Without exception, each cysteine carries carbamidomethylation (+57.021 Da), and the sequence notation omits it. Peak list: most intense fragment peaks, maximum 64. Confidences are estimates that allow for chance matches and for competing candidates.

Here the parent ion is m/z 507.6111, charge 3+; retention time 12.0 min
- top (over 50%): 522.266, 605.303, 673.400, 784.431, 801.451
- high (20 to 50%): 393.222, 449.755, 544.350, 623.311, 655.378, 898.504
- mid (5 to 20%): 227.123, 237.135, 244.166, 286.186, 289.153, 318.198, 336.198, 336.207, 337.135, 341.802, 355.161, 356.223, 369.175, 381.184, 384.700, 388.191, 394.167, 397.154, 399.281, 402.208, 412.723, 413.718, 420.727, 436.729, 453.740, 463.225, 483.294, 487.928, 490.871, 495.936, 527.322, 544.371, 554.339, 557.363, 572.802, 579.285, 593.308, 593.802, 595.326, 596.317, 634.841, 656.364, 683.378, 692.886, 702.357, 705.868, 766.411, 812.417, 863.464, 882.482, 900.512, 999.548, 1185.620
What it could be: {"HVVGETPQEQLKR": "99%"}
Mods: none | Formula: C65H109N21O21 | Precursor error: +0.5 ppm | Matched intensity: 61% | Backbone bonds with an ion: 8 of 12 | Protein: NLR family pyrin domain containing 8 (NLRP8, E1BL33) | Location: 443-455 | Taxon: Bos taurus | Neutral mass: 1519.811 Da
Fragment assignments:
237.135: b2
286.186: y2-17
318.198: b3-18
336.207: b3
355.161: PQE internal
393.222: b4
449.755: y7^2
522.266: b5
527.322: y4-17
544.350: y4
593.308: y10^2
605.303: b6-18
623.311: b6
655.378: y5-18
656.364: y5-17
673.400: y5
683.378: y12-18^2
702.357: b7-18
784.431: y6-17
801.451: y6
898.504: y7
999.548: y8
1185.620: y10

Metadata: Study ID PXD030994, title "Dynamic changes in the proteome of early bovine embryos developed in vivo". The sample was taken from Bos taurus. The study follows proteome changes across preimplantation development of bovine embryos produced in vivo in superovulated, inseminated donor cows. Pools of embryos at successive stages (8-12 cell, morula, compact morula, blastocyst in these runs) were compared by label-free spectral counting, with pairwise comparisons between consecutive stages. Digestion: trypsin. The experiment used timsTOF Pro as its mass spectrometer.